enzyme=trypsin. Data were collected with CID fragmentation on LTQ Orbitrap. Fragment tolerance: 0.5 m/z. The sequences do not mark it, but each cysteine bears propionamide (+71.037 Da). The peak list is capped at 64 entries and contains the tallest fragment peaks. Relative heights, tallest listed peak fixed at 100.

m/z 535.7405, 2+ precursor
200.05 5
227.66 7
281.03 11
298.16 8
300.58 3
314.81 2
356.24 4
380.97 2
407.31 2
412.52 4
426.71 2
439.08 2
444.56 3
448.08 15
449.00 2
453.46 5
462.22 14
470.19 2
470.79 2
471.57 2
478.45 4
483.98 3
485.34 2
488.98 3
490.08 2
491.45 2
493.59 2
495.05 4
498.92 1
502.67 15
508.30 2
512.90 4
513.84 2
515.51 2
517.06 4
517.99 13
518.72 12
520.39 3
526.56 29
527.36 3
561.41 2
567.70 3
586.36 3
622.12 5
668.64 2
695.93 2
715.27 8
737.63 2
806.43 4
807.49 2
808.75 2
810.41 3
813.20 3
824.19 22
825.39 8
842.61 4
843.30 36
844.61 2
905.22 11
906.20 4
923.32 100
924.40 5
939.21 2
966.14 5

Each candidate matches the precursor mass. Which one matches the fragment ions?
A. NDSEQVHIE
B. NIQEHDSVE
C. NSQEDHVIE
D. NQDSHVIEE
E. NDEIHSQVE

B, peptide NIQEHDSVE. Ion types: b and y; matched: 4 for A, 14 for B, 5 for C, 4 for D and 8 for E.

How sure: secure, 99%
Identified fragments: y6 = 715.27 | y7 = 843.30 | b3 = 356.24 | b4 = 485.34 | b5 = 622.12 | b7 = 824.19 | b8 = 923.32 | b8 2+ = 462.22 | b8-H2O = 905.22 | a2 = 200.05 | precursor-H2O 2+ = 526.56 | b8 13C = 924.40